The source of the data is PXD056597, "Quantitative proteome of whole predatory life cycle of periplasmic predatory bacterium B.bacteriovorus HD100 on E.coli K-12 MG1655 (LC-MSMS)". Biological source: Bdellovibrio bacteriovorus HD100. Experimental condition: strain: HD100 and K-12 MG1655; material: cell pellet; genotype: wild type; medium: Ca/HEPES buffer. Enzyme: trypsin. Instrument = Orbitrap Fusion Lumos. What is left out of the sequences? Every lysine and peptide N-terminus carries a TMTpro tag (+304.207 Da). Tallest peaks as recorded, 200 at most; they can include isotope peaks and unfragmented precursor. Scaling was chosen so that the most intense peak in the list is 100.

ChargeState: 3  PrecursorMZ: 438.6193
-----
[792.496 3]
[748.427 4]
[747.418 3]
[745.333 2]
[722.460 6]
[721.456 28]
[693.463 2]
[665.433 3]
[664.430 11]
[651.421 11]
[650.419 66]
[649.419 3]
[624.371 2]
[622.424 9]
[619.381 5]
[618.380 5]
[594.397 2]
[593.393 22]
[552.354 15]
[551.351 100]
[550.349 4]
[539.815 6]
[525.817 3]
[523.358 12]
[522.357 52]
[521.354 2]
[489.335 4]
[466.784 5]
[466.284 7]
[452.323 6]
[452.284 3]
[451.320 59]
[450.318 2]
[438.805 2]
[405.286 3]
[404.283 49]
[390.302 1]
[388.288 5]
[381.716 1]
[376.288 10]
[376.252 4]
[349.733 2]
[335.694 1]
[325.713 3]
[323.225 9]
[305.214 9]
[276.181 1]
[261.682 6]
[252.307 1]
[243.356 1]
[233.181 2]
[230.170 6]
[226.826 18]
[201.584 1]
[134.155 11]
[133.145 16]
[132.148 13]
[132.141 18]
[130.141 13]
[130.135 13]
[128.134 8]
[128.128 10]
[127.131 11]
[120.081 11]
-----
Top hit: VFVAAAK (0.99)
Calculated monoisotopic mass: 1312.8364 Da
Bonds covered: 6 of 6
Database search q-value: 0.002
Source protein: Holliday junction branch migration complex subunit RuvB (ruvB, P61529)
Location: 40-46
Measured neutral mass: 1312.836 Da
Fragment matches: b2 at 551.351 | b3 at 650.419 | y1 at 451.320 | y2 at 522.357 | b1 at 404.283 | b4 at 721.456 | y3 at 593.393 | reporter ion at 132.141 | reporter ion at 133.145 | b2 M+1 at 552.354 | reporter ion at 130.135 | reporter ion at 132.148 | reporter ion at 130.141 | y2 M+1 at 523.358 | reporter ion at 134.155 | imm F at 120.081 | reporter ion at 127.131 | y4 at 664.430 | b3 M+1 at 651.421 | reporter ion at 128.128 | a1 at 376.288 | a3 at 622.424 | tag ion at 305.214 | reporter ion at 128.134 | y1 M+1 at 452.323 | b4 M+1 at 722.460 | y2^2 at 261.682 | b5 at 792.496 | b1 M+1 at 405.286 | y4 M+1 at 665.433 | a4 at 693.463 | y3 M+1 at 594.397